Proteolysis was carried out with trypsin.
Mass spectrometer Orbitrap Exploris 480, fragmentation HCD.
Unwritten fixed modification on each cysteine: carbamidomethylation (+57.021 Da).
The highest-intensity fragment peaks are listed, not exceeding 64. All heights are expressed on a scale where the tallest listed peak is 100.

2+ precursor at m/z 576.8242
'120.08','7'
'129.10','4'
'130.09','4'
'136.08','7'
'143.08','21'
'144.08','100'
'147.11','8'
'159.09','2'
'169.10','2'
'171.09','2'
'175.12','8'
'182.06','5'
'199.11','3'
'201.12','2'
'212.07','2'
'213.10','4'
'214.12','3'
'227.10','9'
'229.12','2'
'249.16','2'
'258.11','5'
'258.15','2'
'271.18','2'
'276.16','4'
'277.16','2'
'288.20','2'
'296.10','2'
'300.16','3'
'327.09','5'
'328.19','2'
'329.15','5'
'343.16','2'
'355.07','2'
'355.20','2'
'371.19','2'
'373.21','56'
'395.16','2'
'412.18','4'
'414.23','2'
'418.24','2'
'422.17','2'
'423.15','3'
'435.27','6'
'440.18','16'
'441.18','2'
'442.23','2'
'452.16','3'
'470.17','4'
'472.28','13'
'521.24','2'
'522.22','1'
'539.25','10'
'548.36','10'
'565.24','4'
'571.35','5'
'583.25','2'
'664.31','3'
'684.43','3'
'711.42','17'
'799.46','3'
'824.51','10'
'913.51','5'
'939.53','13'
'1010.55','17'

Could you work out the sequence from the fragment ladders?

For the precursor at m/z 576.8242 in charge state 2+, the neutral mass is 1151.634 Da.

y series read C-terminus first; origin at water plus a proton (19.018):
y1 175.12: +156.10 = R
y2 288.20: +113.08 = L/I
y3 435.27: +147.07 = F
y4 548.36: +113.09 = L/I
y5 711.42: +163.06 = Y
y6 824.51: +113.09 = L/I
y7 939.53: +115.02 = D
Going from the last y ion to the whole peptide (MH+): 213.11 = a gap that may be G + R, or N + V (this step gives no order)

b ions, from the N-terminus, starting at a proton (1.007):
b2 143.08: +142.07 = possibly A + A
b3 214.12: +71.04 = A
b4 329.15: +115.03 = D
b5 442.23: +113.08 = L/I

That gives <gap 142.07>ADLYLFLR; these steps do not settle the rest. L is written for L/I.

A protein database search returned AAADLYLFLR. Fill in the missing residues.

Gap 142.07 -> AA (142.074)
The whole peptide comes to 1151.634 Da, against 1151.634 measured.

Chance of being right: 99%
Ions assigned:
- b2, 143.08
- y5, 711.42
- y7, 939.53
- y6, 824.51
- y4, 548.36
- y1, 175.12
- imm F, 120.08
- imm Y, 136.08
- y3, 435.27
- b4, 329.15
- int. AAD, 258.11
- b3, 214.12
- int. ADL, 300.16
- b5, 442.23
- y2, 288.20
- y3-NH3, 418.24
- a5, 414.23
- int. AADL, 371.19
- y2-NH3, 271.18